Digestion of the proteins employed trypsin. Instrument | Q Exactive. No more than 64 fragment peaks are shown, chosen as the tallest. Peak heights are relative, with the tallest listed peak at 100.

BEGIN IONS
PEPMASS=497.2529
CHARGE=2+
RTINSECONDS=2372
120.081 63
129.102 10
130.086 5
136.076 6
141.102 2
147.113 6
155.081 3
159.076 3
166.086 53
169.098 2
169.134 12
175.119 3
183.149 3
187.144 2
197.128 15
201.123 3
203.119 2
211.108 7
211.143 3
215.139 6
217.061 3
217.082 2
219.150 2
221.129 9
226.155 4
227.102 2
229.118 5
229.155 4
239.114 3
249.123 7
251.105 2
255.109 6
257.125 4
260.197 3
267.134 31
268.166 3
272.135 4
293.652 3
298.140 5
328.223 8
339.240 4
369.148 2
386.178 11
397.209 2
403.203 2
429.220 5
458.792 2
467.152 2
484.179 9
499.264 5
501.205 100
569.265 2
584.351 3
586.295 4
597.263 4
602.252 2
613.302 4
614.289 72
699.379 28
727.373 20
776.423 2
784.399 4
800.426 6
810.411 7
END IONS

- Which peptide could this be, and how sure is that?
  {"DRNDLITF": "99%"}

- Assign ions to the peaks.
  120.08 -> immonium F, 166.09 -> y1, 187.14 -> internal-IT-CO, 197.13 -> internal-IT-H2O, 201.12 -> internal-DL-CO, 215.14 -> internal-IT, 229.12 -> internal-DL, 249.12 -> y2-H2O, 251.11 -> b4²⁺, 255.11 -> b2-NH3, 267.13 -> y2, 272.14 -> b2, 328.22 -> internal-LIT, 369.15 -> b3-NH3, 386.18 -> b3, 484.18 -> b4-NH3, 499.26 -> internal-RNDL, 501.21 -> b4, 586.30 -> a5, 597.26 -> b5-NH3, 614.29 -> b5, 699.38 -> a6, 727.37 -> b6, 810.41 -> b7-H2O

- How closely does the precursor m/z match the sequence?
  The error is -1.5 ppm relative to the theoretical m/z of 497.2536.